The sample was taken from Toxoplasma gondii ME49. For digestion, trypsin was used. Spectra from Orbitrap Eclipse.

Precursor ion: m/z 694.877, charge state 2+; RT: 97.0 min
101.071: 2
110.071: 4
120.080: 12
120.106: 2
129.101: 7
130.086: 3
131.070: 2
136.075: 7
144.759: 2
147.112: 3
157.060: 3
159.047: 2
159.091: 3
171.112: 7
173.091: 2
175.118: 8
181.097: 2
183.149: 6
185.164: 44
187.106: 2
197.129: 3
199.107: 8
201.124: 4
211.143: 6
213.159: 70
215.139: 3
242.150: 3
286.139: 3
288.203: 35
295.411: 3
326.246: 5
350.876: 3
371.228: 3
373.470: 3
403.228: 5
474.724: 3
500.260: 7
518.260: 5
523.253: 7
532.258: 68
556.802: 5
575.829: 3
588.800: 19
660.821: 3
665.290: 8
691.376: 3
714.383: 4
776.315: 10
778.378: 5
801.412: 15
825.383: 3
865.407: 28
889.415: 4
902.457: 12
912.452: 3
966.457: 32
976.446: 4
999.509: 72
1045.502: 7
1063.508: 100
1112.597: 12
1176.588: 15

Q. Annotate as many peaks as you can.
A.
171.112: int(PT-CO)
175.118: y(1)
181.097: int(PT-H2O)
183.149: int(LP-CO)
185.164: a(2)
199.107: int(PT)
201.124: int(SL)
211.143: int(LP)
213.159: b(2)
286.139: int(PTS)
288.203: y(2)
326.246: b(3)
403.228: y(3)
474.724: y(8)-H2O(2+)
500.260: y(9)-CH4SO(2+)
518.260: y(4)
523.253: y(9)-H2O(2+)
532.258: y(9)(2+)
556.802: y(10)-CH4SO(2+)
588.800: y(10)(2+)
665.290: y(5)
778.378: y(6)
801.412: y(7)-CH4SO
865.407: y(7)
902.457: y(8)-CH4SO
966.457: y(8)
999.509: y(9)-CH4SO
1045.502: y(9)-H2O
1063.508: y(9)
1112.597: y(10)-CH4SO
1176.588: y(10)

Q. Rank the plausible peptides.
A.
1. LVLPTSLM(+15.99)DDLR (confidence 0.99)